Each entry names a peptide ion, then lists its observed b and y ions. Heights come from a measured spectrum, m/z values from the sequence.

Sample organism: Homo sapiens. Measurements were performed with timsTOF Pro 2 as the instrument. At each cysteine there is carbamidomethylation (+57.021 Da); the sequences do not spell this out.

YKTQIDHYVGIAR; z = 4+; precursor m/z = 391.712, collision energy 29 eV
246.156 57 <y2>
359.240 63 <y3>
393.213 64 <b3>
408.230 76 <y7++>
416.262 87 <y4>
515.330 42 <y5>
521.272 40 <b4>
586.315 36 <y10++>
634.356 33 <b5>
678.393 100 <y6>
815.452 19 <y7>
886.442 26 <b7>

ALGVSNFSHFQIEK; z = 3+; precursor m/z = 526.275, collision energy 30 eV
242.150 11 <b3>
276.155 11 <y2>
389.239 28 <y3>
401.216 37 <y6++>
428.250 2 <b5>
517.298 21 <y4>
518.267 30 <y8++>
575.288 44 <y9++>
618.804 43 <y10++>
664.366 9 <y5>
668.338 61 <y11++>
696.849 100 <y12++>
753.391 30 <y13++>
801.425 29 <y6>
888.457 16 <y7>
1035.526 24 <y8>
1060.521 17 <b10>
1149.569 11 <y9>
1236.601 23 <y10>

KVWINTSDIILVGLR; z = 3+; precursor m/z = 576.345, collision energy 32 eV
345.224 12 <y3>
414.250 29 <b3>
444.293 100 <y4>
527.334 41 <b4>
557.377 73 <y5>
641.377 13 <b5>
670.461 16 <y6>
783.545 14 <y7>
898.572 54 <y8>
944.484 23 <b8>
985.604 34 <y9>
1057.568 37 <b9>
1170.652 28 <b10>

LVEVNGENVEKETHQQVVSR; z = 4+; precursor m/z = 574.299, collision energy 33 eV
427.236 91 <y7++>
460.288 57 <y4>
606.317 51 <b11++>
606.328 81 <y10++>
720.384 59 <y12++>
777.405 57 <y13++>
853.464 64 <y7>
870.437 59 <y15++>
927.459 100 <y16++>
954.512 56 <y8>
1211.649 61 <y10>
1340.692 53 <y11>

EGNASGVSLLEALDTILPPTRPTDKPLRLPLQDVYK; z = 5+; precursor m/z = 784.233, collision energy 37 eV
310.176 53 <y2>
409.245 47 <y3>
459.183 40 <b5>
516.205 22 <b6>
615.273 100 <b7>
652.330 22 <y5>
671.398 44 <y11++>
702.305 21 <b8>
735.446 99 <y12++>
815.389 65 <b9>
928.473 29 <b10>
970.060 4 <y16++>
1057.516 40 <b11>
1069.110 28 <y18++>
1117.636 46 <y19++>
1128.553 45 <b12>
1131.652 32 <y9>
1338.758 35 <y23++>
1356.664 22 <b14>
1393.750 20 <b27++>
1457.712 19 <b15>

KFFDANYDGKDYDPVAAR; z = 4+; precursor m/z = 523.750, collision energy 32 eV
317.193 53 <y3>
416.262 91 <y4>
423.239 100 <b3>
513.314 75 <y5>
517.767 58 <y9++>
538.266 66 <b4>
609.303 50 <b5>
628.341 40 <y6>
723.346 53 <b6>
732.825 65 <b12++>
791.405 20 <y7>
838.865 63 <b14++>
906.432 48 <y8>
1001.436 44 <b8>
1058.458 29 <b9>

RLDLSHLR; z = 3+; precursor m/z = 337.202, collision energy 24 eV
213.135 39 <y3++>
256.651 52 <y4++>
270.192 34 <b2>
288.203 33 <y2>
385.219 100 <b3>
425.262 37 <y3>
427.248 42 <y7++>
498.303 27 <b4>
512.294 31 <y4>
585.336 15 <b5>
625.378 19 <y5>
740.405 23 <y6>
853.489 17 <y7>

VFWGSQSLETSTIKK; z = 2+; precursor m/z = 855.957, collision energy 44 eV
433.223 33 <b3>
489.340 55 <y4>
490.245 97 <b4>
576.372 66 <y5>
677.419 72 <y6>
705.336 78 <b6>
806.462 84 <y7>
919.546 80 <y8>
1006.578 100 <y9>
1034.494 75 <b9>
1134.636 62 <y10>
1135.542 58 <b10>
1221.668 23 <y11>
1278.690 52 <y12>
1323.622 9 <b12>